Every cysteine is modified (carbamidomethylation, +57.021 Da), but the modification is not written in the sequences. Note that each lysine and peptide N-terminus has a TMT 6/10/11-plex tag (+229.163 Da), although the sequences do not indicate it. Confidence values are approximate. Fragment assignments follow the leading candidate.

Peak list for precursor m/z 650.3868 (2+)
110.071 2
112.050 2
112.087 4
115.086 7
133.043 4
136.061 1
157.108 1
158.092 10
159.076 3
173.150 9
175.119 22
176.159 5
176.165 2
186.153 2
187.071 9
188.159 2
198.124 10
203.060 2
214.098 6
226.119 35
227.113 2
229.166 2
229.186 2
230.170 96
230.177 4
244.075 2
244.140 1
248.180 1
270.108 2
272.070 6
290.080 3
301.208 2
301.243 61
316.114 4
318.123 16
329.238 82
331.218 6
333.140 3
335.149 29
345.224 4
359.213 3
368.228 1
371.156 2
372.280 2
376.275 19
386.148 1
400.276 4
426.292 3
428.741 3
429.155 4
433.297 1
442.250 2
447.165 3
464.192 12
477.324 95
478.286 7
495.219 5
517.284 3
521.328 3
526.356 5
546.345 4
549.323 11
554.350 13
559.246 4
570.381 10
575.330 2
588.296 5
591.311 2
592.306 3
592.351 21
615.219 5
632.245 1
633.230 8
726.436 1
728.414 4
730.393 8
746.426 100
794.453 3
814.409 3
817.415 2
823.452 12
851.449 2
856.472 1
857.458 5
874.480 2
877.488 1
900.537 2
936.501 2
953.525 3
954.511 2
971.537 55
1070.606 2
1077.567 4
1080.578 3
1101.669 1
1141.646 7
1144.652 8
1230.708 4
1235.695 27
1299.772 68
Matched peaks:
y5+ 746.43
intact tag 230.17
y2+ 477.32
b1+ 329.24
p+ 1299.77
a1+ 301.24
y7+ 971.54
internal-PQ 226.12
y3+ 592.35
y1+ 376.28
b3+ 554.35
b6+ 823.45
internal-PQ-CO 198.12
y6-NH3+ 857.46
a3+ 526.36
internal-PQPGN(+0.98) 495.22
y5-H2O+ 728.41
b2+ 426.29
y6-H2O++ 428.74
y7-H2O+ 953.53
internal-PGN(+0.98) 270.11
y7-NH3+ 954.51
y6+ 874.48
internal-PGN(+0.98)T 371.16
y3-NH3+ 575.33
y6-H2O+ 856.47
Rank 1: VPQPGN(+0.98)TK
Match probability: 99%
Could also be: none in contention
Modified residues: deamidation on N6
Calculated mass: 1298.7600 Da
Precursor mass error: -0.7 ppm
Matched intensity: 66%
Bonds covered: 6 of 7
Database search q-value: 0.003
Protein match: Small proline-rich protein 3 (SPRR3, Q9UBC9)
Neutral mass: 1298.759 Da
Order not shown by the fragments: P4-G5

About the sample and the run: Sample: Homo sapiens. Recorded for this sample: material: esophageal biopsy; multiplexed: Barrett's esophagus, paired adjacent normal and non-Barrett's control biopsies. Protease used: trypsin. For these measurements the instrument was Q Exactive HF-X. Note that fragments of known charge are reported as if singly charged.